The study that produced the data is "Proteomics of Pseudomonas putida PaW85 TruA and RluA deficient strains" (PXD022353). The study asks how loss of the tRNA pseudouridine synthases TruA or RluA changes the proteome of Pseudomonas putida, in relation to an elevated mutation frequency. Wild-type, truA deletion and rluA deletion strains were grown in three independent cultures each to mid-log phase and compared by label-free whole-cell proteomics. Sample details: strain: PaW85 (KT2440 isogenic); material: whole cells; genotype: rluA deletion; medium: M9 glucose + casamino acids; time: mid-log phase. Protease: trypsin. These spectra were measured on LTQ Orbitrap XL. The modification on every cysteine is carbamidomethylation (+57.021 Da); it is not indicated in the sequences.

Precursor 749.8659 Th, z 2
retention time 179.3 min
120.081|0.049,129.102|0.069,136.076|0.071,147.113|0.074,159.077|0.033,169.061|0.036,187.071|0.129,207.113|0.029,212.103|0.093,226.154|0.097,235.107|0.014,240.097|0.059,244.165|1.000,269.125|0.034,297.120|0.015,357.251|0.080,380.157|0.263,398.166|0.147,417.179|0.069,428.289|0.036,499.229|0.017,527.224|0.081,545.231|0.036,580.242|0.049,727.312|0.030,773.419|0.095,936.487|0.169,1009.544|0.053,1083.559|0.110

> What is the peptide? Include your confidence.
EGAGTFYDMVAIPK
Confidence: 99%

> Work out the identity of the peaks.
imm. F at 120.081, y1-H2O+ at 129.102, imm. Y at 136.076, y1+ at 147.113, a2+ at 159.077, b2-H2O+ at 169.061, b2+ at 187.071, y2-H2O+ at 226.154, b3-H2O+ at 240.097, y2+ at 244.165, b4-H2O+ at 297.120, y3+ at 357.251, b5-H2O+ at 398.166, internal DMVA at 417.179, y4+ at 428.289, b6-H2O+ at 545.231, y7+ at 773.419, y8+ at 936.487, y9+ at 1083.559

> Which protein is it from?
Spermidine/putrescine ABC transporter-periplasmic subunit (spuD, Q88CJ9), residues 266 to 279.

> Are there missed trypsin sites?
None.

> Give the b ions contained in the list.
b2.